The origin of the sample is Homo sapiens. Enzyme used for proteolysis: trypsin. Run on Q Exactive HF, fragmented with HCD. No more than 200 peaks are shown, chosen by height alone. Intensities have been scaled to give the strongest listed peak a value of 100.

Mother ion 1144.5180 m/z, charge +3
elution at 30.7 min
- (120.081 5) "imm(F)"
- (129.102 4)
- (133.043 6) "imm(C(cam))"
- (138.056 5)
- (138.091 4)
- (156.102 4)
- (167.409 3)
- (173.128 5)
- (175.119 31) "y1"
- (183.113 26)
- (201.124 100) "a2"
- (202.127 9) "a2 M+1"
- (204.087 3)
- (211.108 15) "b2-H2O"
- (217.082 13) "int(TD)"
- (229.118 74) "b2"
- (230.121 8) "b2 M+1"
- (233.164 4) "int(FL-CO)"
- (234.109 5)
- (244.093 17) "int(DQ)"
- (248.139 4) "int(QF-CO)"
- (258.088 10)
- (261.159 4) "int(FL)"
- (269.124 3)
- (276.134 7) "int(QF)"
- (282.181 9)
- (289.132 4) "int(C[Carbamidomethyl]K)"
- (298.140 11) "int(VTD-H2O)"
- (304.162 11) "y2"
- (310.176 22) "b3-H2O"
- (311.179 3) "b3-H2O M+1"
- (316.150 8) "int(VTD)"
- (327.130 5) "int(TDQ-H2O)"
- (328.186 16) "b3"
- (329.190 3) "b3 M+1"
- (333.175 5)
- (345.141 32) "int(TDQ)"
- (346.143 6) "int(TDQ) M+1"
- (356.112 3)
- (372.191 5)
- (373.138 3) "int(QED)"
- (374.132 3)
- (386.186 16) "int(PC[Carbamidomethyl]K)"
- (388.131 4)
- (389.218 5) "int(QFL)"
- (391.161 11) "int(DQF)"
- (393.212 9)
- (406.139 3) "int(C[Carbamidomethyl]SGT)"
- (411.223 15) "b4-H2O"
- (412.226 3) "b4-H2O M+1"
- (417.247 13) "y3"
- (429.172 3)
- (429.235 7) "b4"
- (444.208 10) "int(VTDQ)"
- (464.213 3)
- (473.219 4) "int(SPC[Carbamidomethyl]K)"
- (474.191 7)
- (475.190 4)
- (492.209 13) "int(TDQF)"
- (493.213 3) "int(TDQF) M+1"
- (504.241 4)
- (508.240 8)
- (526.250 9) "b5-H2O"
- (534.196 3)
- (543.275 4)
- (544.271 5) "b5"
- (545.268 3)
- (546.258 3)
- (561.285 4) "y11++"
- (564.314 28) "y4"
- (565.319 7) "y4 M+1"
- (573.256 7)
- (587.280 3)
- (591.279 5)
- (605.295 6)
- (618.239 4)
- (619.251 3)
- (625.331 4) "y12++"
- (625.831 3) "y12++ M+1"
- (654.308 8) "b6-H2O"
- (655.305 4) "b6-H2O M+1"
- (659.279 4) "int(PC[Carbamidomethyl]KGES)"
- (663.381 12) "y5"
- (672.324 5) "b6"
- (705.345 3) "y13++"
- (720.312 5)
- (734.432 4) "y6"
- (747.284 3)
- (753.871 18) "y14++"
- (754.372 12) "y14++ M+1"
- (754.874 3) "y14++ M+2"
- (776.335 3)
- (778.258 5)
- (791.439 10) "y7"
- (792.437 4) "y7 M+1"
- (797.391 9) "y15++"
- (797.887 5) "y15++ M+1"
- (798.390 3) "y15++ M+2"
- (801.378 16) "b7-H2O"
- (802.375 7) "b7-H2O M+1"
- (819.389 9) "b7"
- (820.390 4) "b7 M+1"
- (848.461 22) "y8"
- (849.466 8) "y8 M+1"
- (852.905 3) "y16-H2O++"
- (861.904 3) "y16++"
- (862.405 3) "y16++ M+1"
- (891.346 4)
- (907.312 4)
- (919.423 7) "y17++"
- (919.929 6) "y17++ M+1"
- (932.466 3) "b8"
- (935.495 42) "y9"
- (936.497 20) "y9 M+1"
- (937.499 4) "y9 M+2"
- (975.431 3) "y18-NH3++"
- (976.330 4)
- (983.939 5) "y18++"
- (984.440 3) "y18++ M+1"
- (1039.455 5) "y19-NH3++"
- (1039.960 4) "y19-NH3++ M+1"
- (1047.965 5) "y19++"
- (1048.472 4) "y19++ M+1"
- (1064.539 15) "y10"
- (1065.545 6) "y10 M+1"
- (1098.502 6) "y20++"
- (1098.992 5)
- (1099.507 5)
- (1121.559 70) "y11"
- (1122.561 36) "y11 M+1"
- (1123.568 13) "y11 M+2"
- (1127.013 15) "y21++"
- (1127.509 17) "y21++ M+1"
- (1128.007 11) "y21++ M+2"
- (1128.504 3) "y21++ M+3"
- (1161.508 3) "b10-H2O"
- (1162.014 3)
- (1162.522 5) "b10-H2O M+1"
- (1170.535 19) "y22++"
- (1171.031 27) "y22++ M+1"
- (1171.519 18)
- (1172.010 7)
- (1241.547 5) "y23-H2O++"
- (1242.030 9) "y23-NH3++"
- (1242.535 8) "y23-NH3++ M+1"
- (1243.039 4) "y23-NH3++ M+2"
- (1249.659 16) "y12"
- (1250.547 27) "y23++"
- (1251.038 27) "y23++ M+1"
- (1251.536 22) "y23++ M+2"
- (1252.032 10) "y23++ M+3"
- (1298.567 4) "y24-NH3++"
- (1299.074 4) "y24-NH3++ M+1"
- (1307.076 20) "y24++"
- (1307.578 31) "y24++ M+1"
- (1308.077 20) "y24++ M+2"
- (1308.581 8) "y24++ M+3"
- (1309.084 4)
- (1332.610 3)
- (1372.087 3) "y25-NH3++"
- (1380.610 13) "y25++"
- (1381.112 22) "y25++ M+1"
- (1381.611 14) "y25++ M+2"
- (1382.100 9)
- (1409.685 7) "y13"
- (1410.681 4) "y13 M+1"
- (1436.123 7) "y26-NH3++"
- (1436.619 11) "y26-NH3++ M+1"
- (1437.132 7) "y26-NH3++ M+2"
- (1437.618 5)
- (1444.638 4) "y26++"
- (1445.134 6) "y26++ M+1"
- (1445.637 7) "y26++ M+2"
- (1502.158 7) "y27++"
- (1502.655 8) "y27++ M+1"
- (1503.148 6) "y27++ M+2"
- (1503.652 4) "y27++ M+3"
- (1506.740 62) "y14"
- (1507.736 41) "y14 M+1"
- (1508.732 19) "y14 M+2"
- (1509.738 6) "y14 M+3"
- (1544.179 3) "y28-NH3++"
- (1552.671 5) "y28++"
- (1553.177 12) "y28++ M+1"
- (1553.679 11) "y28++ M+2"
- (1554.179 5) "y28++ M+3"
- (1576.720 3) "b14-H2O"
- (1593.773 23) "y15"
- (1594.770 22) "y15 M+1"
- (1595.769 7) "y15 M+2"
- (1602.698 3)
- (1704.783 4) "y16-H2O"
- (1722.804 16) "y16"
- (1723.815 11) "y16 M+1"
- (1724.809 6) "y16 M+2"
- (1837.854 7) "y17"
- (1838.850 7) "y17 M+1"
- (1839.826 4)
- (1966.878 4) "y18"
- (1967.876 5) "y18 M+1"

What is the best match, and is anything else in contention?
EVVTDQFLC[Carbamidomethyl]SGTQEDESPC[Carbamidomethyl]KGESGGAVFLER
Assignment confidence: very high, 99%